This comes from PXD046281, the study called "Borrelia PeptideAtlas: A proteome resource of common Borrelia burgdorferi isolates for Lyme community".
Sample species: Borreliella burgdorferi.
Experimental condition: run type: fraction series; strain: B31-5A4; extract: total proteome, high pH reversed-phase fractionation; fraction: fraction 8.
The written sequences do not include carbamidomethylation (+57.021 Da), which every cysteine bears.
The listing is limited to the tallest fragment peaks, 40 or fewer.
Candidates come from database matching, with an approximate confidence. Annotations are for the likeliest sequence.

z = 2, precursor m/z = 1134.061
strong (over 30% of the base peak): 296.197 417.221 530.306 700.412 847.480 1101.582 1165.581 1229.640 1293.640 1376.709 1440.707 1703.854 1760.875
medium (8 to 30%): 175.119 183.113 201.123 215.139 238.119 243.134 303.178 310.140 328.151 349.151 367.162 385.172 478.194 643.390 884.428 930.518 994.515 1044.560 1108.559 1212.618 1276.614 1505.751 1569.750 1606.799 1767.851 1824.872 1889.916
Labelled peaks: y1 = 175.119, y2 = 303.178, y3 = 417.221, y4 = 530.306, y5 = 643.390, y6 = 700.412, y7 = 847.480, y8 = 994.515, y9 = 1108.559, y10 = 1165.581, y11 = 1293.640, y12 = 1440.707, y13 = 1569.750, y15 = 1767.851, y15(2+) = 884.428, y16 = 1824.872, b2 = 201.123, y8-64 = 930.518, y9-64 = 1044.560, y10-64 = 1101.582, y11-64 = 1229.640, y11-17 = 1276.614, y12-64 = 1376.709, y13-64 = 1505.751, y14-64 = 1606.799, y15-64 = 1703.854, y16-64 = 1760.875, y17-64 = 1889.916, b2-18 = 183.113, b3-18 = 296.197, internal TL = 215.139, internal LE = 243.134, internal PTE-18 = 310.140, internal PTE = 328.151, internal EGPT = 385.172
Potential peptides:
#1 VTLEGPTEFQGNM[Oxidation]FGLLNQR [very high]
Molecular formula: C99H155N27O32S
Monoisotopic mass: 2266.1052 Da
Observed mass: 2266.107 Da
Order not fixed by the main ion series: V1-T2, L3-E4, P6-T7